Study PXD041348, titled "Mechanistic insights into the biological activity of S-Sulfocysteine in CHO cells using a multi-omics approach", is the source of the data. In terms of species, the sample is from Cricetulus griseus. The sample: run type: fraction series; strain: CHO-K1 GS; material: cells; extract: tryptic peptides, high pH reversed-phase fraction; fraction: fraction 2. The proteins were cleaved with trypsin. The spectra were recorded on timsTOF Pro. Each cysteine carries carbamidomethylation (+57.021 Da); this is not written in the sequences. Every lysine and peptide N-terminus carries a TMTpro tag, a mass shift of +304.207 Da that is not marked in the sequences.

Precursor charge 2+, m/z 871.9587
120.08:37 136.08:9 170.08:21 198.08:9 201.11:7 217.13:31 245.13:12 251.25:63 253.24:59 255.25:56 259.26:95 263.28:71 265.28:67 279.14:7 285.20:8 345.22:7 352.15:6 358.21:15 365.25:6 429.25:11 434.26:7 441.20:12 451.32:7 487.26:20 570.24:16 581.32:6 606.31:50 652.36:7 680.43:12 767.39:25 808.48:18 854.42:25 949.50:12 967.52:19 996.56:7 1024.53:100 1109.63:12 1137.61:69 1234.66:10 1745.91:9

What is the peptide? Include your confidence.
  EFADSLGIPFLET | 99%

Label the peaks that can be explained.
| m/z | ion |
|---|---|
| 120.08 | immonium F |
| 358.21 | int. IPF |
| 434.26 | b1 |
| 487.26 | int. PFLE |
| 581.32 | b2 |
| 606.31 | y5 |
| 652.36 | b3 |
| 767.39 | b4 |
| 854.42 | b5 |
| 949.50 | b6-H2O |
| 967.52 | b6 |
| 1024.53 | b7 |
| 1137.61 | b8 |
| 1234.66 | b9 |

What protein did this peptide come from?
small monomeric GTPase (Rab1a, A0A3L7IMK5), residues 141 to 153 (not unique: other genes encoding it, 2).

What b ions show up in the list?
b1, b2, b3, b4, b5, b6, b7, b8 and b9.

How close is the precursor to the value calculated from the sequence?
theoretical_mz=871.9622; error=-4.0 ppm.